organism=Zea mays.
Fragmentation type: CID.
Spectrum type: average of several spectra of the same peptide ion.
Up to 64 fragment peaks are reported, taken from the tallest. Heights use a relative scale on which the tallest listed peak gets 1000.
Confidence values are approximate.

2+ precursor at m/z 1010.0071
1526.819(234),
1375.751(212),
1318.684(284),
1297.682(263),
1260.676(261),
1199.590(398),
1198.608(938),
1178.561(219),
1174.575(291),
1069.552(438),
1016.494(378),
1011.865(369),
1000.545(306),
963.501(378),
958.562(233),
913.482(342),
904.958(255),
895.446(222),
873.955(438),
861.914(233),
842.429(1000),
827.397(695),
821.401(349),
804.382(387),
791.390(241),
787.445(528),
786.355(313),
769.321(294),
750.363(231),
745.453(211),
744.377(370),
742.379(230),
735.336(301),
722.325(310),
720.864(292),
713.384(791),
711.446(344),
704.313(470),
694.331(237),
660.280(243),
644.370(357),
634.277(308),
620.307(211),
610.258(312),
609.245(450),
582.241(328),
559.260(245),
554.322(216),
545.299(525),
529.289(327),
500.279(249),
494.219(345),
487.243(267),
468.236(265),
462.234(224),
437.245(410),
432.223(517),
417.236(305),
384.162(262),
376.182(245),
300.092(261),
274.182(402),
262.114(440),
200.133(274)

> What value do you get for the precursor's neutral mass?
With 1.00728 as the proton mass, (m/z − 1.00728) × 2 = 2018.000 Da.

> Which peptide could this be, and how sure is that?
  ASATYDLVEQVEYLYVR: 99%

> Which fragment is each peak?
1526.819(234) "?",
1375.751(212) "?",
1318.684(284) "?",
1297.682(263) "y10",
1260.676(261) "?",
1199.590(398) "?",
1198.608(938) "y9",
1178.561(219) "?",
1174.575(291) "?",
1069.552(438) "y8",
1016.494(378) "?",
1011.865(369) "?",
1000.545(306) "?",
963.501(378) "?",
958.562(233) "?",
913.482(342) "?",
904.958(255) "?",
895.446(222) "y14 2+",
873.955(438) "?",
861.914(233) "?",
842.429(1000) "y6",
827.397(695) "?",
821.401(349) "b8",
804.382(387) "?",
791.390(241) "?",
787.445(528) "?",
786.355(313) "?",
769.321(294) "?",
750.363(231) "?",
745.453(211) "?",
744.377(370) "?",
742.379(230) "?",
735.336(301) "?",
722.325(310) "b7",
720.864(292) "?",
713.384(791) "y5",
711.446(344) "?",
704.313(470) "b7-H2O",
694.331(237) "a7",
660.280(243) "?",
644.370(357) "?",
634.277(308) "?",
620.307(211) "?",
610.258(312) "b6 isotope",
609.245(450) "b6",
582.241(328) "?",
559.260(245) "?",
554.322(216) "?",
545.299(525) "?",
529.289(327) "?",
500.279(249) "?",
494.219(345) "b5",
487.243(267) "?",
468.236(265) "?",
462.234(224) "?",
437.245(410) "y3",
432.223(517) "?",
417.236(305) "?",
384.162(262) "?",
376.182(245) "?",
300.092(261) "?",
274.182(402) "y2",
262.114(440) "?",
200.133(274) "?"

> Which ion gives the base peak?
That peak, m/z 842.429, is y6: the last 6 residues (EYLYVR), charge 1+.

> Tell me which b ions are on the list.
b5, b6, b7 and b8.